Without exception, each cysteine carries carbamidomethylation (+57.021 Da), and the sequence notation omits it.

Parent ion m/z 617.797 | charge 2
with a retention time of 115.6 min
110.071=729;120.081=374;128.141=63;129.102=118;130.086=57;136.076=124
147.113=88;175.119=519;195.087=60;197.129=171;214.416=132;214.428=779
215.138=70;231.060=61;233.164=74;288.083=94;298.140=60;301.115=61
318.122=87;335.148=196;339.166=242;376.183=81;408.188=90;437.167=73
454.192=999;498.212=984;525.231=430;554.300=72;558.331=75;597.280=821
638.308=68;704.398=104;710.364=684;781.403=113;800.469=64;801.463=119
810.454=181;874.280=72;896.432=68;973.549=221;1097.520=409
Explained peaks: 175.119 [y1]; 335.148 [y2]; 498.212 [y3]; 597.280 [y4]; 710.364 [y5]; 781.403 [y6]; 896.432 [y7]; 339.166 [b3]; 454.192 [b4]; 525.231 [b5]; 638.308 [b6]; 318.122 [y2-NH3]; 437.167 [b4-NH3]; 197.129 [a2]; 301.115 [internal NDA]; 136.076 [immonium Y]
Potential peptides:
- (pyro)-QLNDALVYCR 99%
Modifications: cyclisation to pyroglutamate on the N-terminus; Formula: C53H83N15O17S; Intensity explained: 57%; Backbone bonds with an ion: 7 of 9; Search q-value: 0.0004; Measured neutral mass: 1233.579 Da; Order taken from the database: Q1-N3

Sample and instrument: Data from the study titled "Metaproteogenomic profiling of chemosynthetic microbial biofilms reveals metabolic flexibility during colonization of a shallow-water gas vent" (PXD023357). Peptides were generated by digestion with trypsin.